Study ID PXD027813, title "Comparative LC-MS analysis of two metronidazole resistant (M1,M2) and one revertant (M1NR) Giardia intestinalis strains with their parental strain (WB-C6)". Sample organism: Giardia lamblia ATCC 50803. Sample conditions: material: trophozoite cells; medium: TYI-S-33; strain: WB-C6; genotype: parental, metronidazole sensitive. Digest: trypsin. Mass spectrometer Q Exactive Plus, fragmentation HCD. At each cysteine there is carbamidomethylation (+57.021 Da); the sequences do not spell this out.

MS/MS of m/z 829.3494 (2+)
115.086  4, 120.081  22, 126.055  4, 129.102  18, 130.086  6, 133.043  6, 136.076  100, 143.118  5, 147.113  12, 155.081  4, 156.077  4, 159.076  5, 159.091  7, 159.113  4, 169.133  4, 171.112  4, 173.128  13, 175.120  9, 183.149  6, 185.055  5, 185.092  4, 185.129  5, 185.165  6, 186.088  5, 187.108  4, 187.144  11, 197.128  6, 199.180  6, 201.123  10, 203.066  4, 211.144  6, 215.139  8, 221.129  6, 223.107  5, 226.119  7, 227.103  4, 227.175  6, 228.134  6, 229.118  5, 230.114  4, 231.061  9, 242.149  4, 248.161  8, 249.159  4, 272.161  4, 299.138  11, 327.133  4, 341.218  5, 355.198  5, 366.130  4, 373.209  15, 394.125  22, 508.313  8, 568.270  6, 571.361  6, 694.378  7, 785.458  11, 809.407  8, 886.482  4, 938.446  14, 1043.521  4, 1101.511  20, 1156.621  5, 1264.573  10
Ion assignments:
147.11 y1 +K
248.16 y2 +T
508.31 y4 +FL
694.38 y6 +GE
809.41 y7 +D
938.45 y8 +E
1101.51 y9 +Y
1264.57 y10 +Y
231.06 b2 +DD
394.13 b3 +Y
129.10 y1-18
130.09 y1-17
203.07 a2
366.13 a3
187.14 internal-LT-28
197.13 internal-LT-18
215.14 internal-LT
299.14 internal-YY-28
327.13 internal-YY
120.08 F immonium
136.08 Y immonium
Top candidate: DDYYYEDGEFLTK (confident, 99%)
Elemental formula: C76H100N14O28; Cleavages seen: 9 of 12; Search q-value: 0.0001; Protein: Uncharacterized protein (GL50803_0014390, A0A644FBG1); Location: 401-413; Observed mass: 1656.684 Da